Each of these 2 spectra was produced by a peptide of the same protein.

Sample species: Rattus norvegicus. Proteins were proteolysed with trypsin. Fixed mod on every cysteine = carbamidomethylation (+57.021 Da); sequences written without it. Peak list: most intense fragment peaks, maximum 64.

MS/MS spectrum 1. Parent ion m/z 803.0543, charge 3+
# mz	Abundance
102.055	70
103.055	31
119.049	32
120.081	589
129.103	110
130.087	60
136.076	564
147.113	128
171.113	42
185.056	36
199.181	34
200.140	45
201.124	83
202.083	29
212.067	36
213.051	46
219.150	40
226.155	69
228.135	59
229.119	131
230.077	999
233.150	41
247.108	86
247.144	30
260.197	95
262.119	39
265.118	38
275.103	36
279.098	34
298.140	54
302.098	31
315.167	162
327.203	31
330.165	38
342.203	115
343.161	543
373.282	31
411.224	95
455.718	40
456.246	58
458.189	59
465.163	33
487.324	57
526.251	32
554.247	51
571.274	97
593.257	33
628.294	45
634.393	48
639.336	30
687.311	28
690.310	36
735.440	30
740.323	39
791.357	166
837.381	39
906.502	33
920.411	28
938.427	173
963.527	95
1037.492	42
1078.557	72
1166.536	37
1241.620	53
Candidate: TPKDGEYFVEYDGGNTFNILK
Estimated confidence: very strong
Could also be: none
Matched peaks:
* 230.077 = internal-DGG
* 120.081 = Imm-F
* 136.076 = Imm-Y
* 938.427 = b8
* 791.357 = b7
* 147.113 = y1
* 129.103 = y1-H2O
* 260.197 = y2
* 963.527 = y9
* 1078.557 = y10
* 102.055 = Imm-E
* 130.087 = y1-NH3
* 487.324 = y4
* 1241.620 = y11
* 634.393 = y5
* 628.294 = b6
* 171.113 = a2
* 1037.492 = b9
* 1166.536 = b10
* 690.310 = internal-PKDGEY
* 465.163 = internal-DGEY
* 906.502 = y8
* 327.203 = b3
* 373.282 = y3
* 302.098 = internal-DGE
* 735.440 = y6
* 920.411 = b8-H2O

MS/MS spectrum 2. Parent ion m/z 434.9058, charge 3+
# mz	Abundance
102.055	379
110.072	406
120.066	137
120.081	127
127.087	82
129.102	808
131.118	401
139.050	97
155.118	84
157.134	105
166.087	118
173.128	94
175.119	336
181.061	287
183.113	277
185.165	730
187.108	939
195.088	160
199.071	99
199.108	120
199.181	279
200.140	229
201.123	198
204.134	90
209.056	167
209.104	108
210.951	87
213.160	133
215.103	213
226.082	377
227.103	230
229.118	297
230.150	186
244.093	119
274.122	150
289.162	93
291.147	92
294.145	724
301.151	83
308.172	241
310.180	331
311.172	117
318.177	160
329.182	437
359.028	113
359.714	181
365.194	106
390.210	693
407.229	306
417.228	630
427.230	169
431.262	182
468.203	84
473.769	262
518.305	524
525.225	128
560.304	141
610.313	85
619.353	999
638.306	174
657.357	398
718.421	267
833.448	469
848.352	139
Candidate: ENIIDVTKTNR
Estimated confidence: very strong
Could also be: none
Matched peaks:
* 619.353 = y5
* 390.210 = y3
* 417.228 = y7^2+
* 518.305 = y4
* 833.448 = y7
* 329.182 = a3
* 102.055 = a1
* 226.082 = b2-H2O
* 175.119 = y1
* 310.180 = y5^2+
* 718.421 = y6
* 473.769 = y8^2+
* 359.714 = y6^2+
* 244.093 = b2
* 289.162 = y2

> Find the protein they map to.
Alpha-2u globulin (Mup5, Q9JJI2).

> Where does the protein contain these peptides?
TPKDGEYFVEYDGGNTFNILK (93-113), ENIIDVTKTNR (165-175).

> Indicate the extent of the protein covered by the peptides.
Of 181 residues, they cover 32 (18%).